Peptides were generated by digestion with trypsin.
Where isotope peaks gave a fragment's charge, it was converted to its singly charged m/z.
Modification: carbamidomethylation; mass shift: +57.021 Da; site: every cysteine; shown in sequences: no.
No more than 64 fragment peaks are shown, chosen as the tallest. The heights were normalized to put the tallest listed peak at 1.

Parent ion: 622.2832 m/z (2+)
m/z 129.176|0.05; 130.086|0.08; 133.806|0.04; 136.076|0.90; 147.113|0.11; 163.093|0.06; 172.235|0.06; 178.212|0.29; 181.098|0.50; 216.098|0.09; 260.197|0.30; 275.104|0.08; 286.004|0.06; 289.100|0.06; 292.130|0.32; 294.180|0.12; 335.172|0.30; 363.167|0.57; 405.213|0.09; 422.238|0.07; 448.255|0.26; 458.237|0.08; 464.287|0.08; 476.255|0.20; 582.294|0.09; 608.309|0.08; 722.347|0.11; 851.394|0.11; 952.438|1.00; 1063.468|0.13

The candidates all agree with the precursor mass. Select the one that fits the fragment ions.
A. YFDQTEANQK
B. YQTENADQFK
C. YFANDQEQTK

B
Matched b and y ion counts: 1 for A, 8 for B and 1 for C.

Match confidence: secure
Marked peaks: 147.11 is y1; 294.18 is y2; 422.24 is y3; 608.31 is y5; 722.35 is y6; 851.39 is y7; 952.44 is y8; 292.13 is b2; 130.09 is y1-NH3; 405.21 is y3-NH3; 1063.47 is y9-NH3; 275.10 is b2-NH3; 136.08 is imm. Y